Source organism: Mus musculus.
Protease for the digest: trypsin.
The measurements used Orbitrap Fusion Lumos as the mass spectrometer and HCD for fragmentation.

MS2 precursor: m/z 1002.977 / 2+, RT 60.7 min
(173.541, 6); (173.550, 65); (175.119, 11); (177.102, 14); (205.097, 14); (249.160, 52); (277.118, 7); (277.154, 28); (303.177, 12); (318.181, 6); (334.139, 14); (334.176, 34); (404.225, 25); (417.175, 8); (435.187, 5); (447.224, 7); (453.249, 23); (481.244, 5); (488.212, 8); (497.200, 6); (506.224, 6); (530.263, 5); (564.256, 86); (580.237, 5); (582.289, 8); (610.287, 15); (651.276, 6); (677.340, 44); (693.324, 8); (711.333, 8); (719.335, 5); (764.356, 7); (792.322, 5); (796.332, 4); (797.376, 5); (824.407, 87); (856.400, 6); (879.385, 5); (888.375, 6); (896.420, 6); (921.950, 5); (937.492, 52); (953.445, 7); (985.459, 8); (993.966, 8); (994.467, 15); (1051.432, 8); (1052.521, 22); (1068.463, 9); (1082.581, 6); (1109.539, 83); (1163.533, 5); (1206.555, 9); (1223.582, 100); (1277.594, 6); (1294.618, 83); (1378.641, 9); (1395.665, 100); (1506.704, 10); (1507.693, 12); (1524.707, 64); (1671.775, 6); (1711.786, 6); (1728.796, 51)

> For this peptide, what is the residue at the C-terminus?
Arginine, symbol R.

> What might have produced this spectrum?
YIGFETANGDIFIC(cam)TQR
Reliability: 0.99

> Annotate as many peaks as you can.
175.119 is y1, 177.102 is int GF-CO, 205.097 is int GF, 249.160 is a2, 277.118 is int FE, 277.154 is b2, 303.177 is y2, 318.181 is int IGF, 334.139 is int GFE, 334.176 is b3, 404.225 is y3, 435.187 is int GFET, 447.224 is int IGFE, 453.249 is a4, 481.244 is b4, 564.256 is y4, 582.289 is a5, 610.287 is b5, 677.340 is y5, 693.324 is b6-H2O, 711.333 is b6, 764.356 is b7-H2O, 824.407 is y6, 879.385 is b8-NH3, 896.420 is b8, 937.492 is y7, 993.966 is precursor-H2O²⁺, 994.467 is precursor-NH3²⁺, 1051.432 is b10-NH3, 1052.521 is y8, 1068.463 is b10, 1109.539 is y9, 1163.533 is b11-H2O, 1206.555 is y10-NH3, 1223.582 is y10, 1277.594 is y11-NH3, 1294.618 is y11, 1378.641 is y12-NH3, 1395.665 is y12, 1506.704 is y13-H2O, 1507.693 is y13-NH3, 1524.707 is y13, 1671.775 is y14, 1711.786 is y15-NH3, 1728.796 is y15

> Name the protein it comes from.
Leucine--tRNA ligase, cytoplasmic (Lars1, Q8BMJ2), residues 315 to 331.